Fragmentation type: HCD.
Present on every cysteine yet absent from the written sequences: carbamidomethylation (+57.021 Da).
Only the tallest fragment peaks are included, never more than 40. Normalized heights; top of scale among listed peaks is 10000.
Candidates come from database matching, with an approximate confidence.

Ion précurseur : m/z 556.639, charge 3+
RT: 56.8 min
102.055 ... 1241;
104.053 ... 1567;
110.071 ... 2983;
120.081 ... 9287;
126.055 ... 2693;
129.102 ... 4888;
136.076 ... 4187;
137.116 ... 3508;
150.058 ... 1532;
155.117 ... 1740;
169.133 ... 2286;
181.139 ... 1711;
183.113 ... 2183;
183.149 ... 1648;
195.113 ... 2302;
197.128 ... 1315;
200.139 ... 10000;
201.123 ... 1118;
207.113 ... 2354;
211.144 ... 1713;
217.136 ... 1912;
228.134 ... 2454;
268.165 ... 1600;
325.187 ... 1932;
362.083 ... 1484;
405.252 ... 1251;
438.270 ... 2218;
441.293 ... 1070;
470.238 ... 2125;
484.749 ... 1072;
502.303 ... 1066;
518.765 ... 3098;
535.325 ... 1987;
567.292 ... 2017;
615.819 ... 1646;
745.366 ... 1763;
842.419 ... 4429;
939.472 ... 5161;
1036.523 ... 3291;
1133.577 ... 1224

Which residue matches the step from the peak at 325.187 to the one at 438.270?
The separation is 113.083, consistent with leucine or isoleucine (L/I) at residue mass 113.084.

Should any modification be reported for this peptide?
No, none.

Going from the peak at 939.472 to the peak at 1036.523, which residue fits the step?
Gap 97.051: proline (P), residue mass 97.053.

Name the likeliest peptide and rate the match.
  NLPLPPPPPPRGGDLM (confident)

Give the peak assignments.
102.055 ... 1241 none;
104.053 ... 1567 immonium M;
110.071 ... 2983 none;
120.081 ... 9287 none;
126.055 ... 2693 none;
129.102 ... 4888 none;
136.076 ... 4187 none;
137.116 ... 3508 none;
150.058 ... 1532 y1+;
155.117 ... 1740 none;
169.133 ... 2286 none;
181.139 ... 1711 none;
183.113 ... 2183 none;
183.149 ... 1648 internal LP-CO;
195.113 ... 2302 internal PP;
197.128 ... 1315 none;
200.139 ... 10000 a2+;
201.123 ... 1118 none;
207.113 ... 2354 none;
211.144 ... 1713 internal LP;
217.136 ... 1912 none;
228.134 ... 2454 b2+;
268.165 ... 1600 none;
325.187 ... 1932 b3+;
362.083 ... 1484 none;
405.252 ... 1251 internal PLPP;
438.270 ... 2218 b4+;
441.293 ... 1070 none;
470.238 ... 2125 y9++;
484.749 ... 1072 none;
502.303 ... 1066 internal PLPPP;
518.765 ... 3098 y10++;
535.325 ... 1987 b5+;
567.292 ... 2017 y11++;
615.819 ... 1646 y12++;
745.366 ... 1763 y7+;
842.419 ... 4429 y8+;
939.472 ... 5161 y9+;
1036.523 ... 3291 y10+;
1133.577 ... 1224 y11+

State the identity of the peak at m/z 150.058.
Assignment for m/z 150.058: y1+, i.e. the last residue (M), charge 1+.

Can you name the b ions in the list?
b2, b3, b4 and b5.

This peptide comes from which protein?
Heterogeneous nuclear ribonucleoprotein K (HNRNPK, P61978), residues 306 to 321.